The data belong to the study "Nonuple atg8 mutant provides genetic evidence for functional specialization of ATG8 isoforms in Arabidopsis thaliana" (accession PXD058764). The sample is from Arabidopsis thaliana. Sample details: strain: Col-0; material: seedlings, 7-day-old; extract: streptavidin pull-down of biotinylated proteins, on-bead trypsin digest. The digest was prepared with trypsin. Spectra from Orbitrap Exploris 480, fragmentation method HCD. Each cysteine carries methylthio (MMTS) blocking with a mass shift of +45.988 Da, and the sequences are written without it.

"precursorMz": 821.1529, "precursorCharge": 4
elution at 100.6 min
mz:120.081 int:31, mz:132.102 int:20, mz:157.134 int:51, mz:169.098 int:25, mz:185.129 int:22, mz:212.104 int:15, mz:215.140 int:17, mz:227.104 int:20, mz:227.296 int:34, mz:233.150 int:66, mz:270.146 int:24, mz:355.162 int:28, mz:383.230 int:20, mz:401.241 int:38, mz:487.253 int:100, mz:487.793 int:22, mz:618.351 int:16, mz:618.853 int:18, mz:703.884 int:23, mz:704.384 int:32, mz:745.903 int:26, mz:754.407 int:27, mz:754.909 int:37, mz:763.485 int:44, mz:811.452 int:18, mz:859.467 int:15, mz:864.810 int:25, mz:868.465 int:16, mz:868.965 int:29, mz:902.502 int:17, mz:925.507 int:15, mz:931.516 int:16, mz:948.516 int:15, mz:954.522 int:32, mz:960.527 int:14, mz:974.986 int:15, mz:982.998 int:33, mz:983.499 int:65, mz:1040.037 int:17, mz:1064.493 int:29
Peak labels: [(487.253, "y4"), (1064.493, "y9"), (185.129, "b2"), (157.134, "a2"), (355.162, "int. PEQ"), (120.081, "imm. F")]
Leading candidate: AINTGWLHPSINQFNPEQAVDFDTVPNEK
Estimated probability: 0.60
Runners-up: none